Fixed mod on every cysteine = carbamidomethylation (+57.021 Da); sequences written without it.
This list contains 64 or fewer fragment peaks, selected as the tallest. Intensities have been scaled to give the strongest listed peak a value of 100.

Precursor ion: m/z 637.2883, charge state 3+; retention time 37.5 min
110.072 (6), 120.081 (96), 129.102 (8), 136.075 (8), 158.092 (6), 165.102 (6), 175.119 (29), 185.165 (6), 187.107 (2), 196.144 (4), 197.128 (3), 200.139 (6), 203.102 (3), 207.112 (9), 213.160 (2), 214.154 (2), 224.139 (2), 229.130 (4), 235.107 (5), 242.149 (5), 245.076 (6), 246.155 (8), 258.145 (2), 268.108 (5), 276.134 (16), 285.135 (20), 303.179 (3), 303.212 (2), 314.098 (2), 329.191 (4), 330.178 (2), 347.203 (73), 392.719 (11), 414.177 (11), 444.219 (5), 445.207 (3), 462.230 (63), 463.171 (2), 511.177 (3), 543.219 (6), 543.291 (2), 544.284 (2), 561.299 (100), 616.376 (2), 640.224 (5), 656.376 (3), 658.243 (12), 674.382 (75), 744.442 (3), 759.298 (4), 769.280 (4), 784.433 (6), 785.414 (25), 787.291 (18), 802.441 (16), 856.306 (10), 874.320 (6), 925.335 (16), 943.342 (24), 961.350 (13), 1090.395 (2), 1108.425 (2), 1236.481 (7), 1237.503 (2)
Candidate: FHEEDESSFQLVDTAR (confidence 99%)
Modified residues: none
Chemical formula: C82H120N22O31
Monoisotopic mass: 1908.8490 Da
Mass error: -3.1 ppm
Intensity explained: 90%
Bond coverage: 14 of 15
From protein: Eukaryotic translation initiation factor 3 subunit D (EIF3D, O15371)
Location: 72-87
Protein's organism: Homo sapiens
Neutral mass: 1908.843 Da
Order taken from the database: F1-H2
Peak annotations:
110.072: immonium H
120.081: immonium F
158.092: y1-NH3
165.102: y3-H2O^2
175.119: y1
185.165: internal LV-CO
207.112: internal SF-CO
213.160: internal LV
214.154: internal QL-CO
229.130: y2-NH3
235.107: internal SF
242.149: internal QL
245.076: internal ED
246.155: y2
276.134: internal FQ
285.135: b2
329.191: y3-H2O
330.178: y3-NH3
347.203: y3
392.719: y7-H2O^2
414.177: b3
444.219: y4-H2O
445.207: y4-NH3
462.230: y4
511.177: internal HEED
543.219: b4
543.291: y5-H2O
561.299: y5
656.376: y6-H2O
658.243: b5
674.382: y6
759.298: a6
769.280: b6-H2O
784.433: y7-H2O
785.414: y7-NH3
787.291: b6
802.441: y7
856.306: b7-H2O
874.320: b7
943.342: b8-H2O
961.350: b8
1108.425: b9
1236.481: b10

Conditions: Sample species: Homo sapiens. Precursors were fragmented using HCD.